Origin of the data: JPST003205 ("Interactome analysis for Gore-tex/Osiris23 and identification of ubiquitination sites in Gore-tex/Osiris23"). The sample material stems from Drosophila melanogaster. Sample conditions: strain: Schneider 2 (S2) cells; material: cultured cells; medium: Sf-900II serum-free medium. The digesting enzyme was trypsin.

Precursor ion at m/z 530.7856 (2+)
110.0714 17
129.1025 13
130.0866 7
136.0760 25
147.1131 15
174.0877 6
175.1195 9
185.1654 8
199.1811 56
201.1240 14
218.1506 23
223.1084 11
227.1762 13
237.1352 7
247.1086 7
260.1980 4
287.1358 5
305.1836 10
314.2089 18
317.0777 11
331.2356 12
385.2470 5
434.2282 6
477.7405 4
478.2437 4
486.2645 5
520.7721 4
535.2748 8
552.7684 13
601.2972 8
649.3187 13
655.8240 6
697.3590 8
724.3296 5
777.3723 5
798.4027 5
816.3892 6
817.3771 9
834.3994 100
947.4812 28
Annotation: 834.3994 y8 | 199.1811 a2 | 947.4812 y9 | 147.1131 y1 | 129.1025 y1-H2O | 649.3187 y6 | 227.1762 b2 | 305.1836 y3 | 817.3771 y8-NH3 | 535.2748 y5 | 130.0866 y1-NH3 | 434.2282 y4 | 816.3892 y8-H2O | 777.3723 y7
Best match: ILGQNTEGTK
Confidence: 99%
Modifications: none | Calculated mass: 1059.5560 Da | Precursor error: +0.6 ppm | Matched intensity: 54% | Bonds covered: 8 of 9 | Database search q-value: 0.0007 | Protein match: RNA-directed DNA polymerase (ORF, Q94885) | Taxon: Drosophila melanogaster | Precursor neutral mass: 1059.557 Da | Order not fixed by the main ion series: G8-T9